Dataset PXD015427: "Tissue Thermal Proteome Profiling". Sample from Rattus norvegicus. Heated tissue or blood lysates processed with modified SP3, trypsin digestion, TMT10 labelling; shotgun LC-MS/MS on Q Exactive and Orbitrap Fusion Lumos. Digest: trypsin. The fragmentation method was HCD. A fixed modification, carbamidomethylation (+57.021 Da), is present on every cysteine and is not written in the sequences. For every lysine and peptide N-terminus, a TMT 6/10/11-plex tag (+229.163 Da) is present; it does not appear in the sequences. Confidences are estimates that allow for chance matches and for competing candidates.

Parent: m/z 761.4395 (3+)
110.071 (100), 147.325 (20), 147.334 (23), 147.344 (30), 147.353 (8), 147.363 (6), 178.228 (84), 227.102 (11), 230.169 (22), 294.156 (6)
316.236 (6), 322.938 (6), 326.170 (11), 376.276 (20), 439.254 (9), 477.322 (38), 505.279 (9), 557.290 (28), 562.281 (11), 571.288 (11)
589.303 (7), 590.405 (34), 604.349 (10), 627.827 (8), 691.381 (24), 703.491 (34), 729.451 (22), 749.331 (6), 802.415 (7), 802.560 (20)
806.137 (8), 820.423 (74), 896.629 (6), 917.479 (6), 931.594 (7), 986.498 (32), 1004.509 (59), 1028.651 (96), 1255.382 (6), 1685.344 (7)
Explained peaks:
376.28 → y1+
477.32 → y2+
590.41 → y3+
703.49 → y4+
802.56 → y5+
931.59 → y6+
1028.65 → y7+
505.28 → b3+
604.35 → b4+
691.38 → b5+
820.42 → b6+
917.48 → b7+
1004.51 → b8+
571.29 → b9++
627.83 → b10++
802.42 → b6-H2O+
986.50 → b8-H2O+
562.28 → b9-H2O++
227.10 → internal-EP
326.17 → internal-PEV
439.25 → internal-LPEV
110.07 → imm. H
230.17 → cleaved tag
Leading candidate: SSTVSEPSHLPEVLLTK (99%)
Modified residues: only the fixed ones
Molecular formula: C96[13C]8H174N22[15N]2O32
Calculated monoisotopic mass: 2281.2935 Da
Explained intensity: 70%
Bond coverage: 14 of 16
Protein's organism: Rattus norvegicus